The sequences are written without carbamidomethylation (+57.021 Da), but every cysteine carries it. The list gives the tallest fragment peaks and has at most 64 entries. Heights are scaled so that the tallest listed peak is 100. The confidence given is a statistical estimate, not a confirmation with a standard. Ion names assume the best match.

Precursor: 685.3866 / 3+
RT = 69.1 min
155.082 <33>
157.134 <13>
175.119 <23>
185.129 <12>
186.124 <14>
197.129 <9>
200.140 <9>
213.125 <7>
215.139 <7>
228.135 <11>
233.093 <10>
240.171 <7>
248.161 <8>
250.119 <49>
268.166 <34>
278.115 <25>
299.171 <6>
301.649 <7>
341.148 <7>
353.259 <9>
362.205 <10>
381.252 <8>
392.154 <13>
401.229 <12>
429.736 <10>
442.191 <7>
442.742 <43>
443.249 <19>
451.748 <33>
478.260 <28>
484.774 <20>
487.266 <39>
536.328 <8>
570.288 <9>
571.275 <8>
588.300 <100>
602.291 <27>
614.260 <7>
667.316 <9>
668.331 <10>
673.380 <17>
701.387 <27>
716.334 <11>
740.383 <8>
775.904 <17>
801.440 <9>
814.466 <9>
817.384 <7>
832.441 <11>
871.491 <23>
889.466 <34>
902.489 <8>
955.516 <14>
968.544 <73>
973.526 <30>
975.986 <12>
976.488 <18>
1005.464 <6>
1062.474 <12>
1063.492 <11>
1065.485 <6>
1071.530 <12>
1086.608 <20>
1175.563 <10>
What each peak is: 248.161: y2 +TK; 362.205: y3 +N; 588.300: y5 +PE; 701.387: y6 +L; 814.466: y7 +I; 871.491: y8 +G; 968.544: y9 +P; 484.774: y9++; 185.129: b2 +LA; 673.380: b6; 801.440: b7 +Q; 902.489: b8 +T; 451.748: b8++; 973.526: b9 +A; 487.266: b9++; 1086.608: b10 +I; 570.288: y5-H2O; 571.275: y5-NH3; 268.166: b3-H2O; 442.742: b8-H2O++; 955.516: b9-H2O; 478.260: b9-H2O++; 157.134: a2; 155.082: internal PG; 341.148: internal PEN; 381.252: internal IPGI
Possible peptides: {"LATHLHQTAIPGILPENTK": 0.99}
Modifications: none
Chemical formula: C92H152N26O27
Monoisotopic mass: 2053.1320 Da
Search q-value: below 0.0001
Precursor neutral mass: 2053.138 Da

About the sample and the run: In terms of species, the sample is from Bombyx mori. Conditions of this sample: material: whole animal; time: pupa, day 3 post-pupation; stage: pupa. The protease used was trypsin. Instrument: Orbitrap Exploris 480, HCD.